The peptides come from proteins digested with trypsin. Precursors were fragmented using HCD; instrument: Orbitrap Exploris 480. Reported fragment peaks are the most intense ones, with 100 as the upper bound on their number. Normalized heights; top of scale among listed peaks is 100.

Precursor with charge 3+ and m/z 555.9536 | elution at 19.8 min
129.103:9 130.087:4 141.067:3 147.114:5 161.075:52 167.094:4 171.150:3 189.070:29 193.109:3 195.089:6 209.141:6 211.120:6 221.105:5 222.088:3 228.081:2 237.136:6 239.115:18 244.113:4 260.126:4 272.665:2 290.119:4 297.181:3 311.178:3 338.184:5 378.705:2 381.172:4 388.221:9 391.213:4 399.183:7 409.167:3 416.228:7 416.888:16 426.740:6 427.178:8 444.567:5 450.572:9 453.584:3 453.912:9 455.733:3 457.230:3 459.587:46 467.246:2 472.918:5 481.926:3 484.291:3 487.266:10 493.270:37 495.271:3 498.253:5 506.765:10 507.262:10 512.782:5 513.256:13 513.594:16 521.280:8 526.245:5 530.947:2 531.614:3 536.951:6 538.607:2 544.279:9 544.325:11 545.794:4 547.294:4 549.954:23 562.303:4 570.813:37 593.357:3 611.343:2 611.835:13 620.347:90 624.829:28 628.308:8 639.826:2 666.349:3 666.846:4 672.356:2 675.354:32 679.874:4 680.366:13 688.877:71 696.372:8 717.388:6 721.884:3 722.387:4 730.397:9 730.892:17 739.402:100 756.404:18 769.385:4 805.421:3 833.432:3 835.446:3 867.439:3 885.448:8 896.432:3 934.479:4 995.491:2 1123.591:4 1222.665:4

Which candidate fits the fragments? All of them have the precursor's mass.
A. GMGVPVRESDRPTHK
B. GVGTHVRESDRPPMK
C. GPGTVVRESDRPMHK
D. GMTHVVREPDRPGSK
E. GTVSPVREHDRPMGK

It's D: GMTHVVREPDRPGSK.

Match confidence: high
What each peak is: 147.114 is y_1 | 388.221 is y_4 | 544.325 is y_5 | 272.665 is y_5++ | 756.404 is y_7 | 378.705 is y_7++ | 885.448 is y_8 | 521.280 is y_9++ | 570.813 is y_10++ | 620.347 is y_11++ | 688.877 is y_12++ | 459.587 is y_12+++ | 739.402 is y_13++ | 493.270 is y_13+++ | 536.951 is y_14+++ | 189.070 is b_2 | 290.119 is b_3 | 427.178 is b_4 | 526.245 is b_5 | 391.213 is b_7++ | 455.733 is b_8++ | 639.826 is b_11++ | 129.103 is y_1-H2O | 130.087 is y_1-NH3 | 867.439 is y_8-H2O | 1123.591 is y_10-NH3 | 562.303 is y_10-NH3++ | 1222.665 is y_11-NH3 | 611.343 is y_11-H2O++ | 611.835 is y_11-NH3++ | 679.874 is y_12-H2O++ | 680.366 is y_12-NH3++ | 730.397 is y_13-H2O++ | 730.892 is y_13-NH3++ | 409.167 is b_4-H2O | 161.075 is a_2 | 399.183 is a_4 | 498.253 is a_5 | 549.954 is precursor-H2O+++ | 833.432 is precursor++ | 209.141 is internal-HV-CO | 211.120 is internal-TH-CO | 221.105 is internal-TH-H2O | 237.136 is internal-HV | 239.115 is internal-TH | 338.184 is internal-THV | 484.291 is internal-VVRE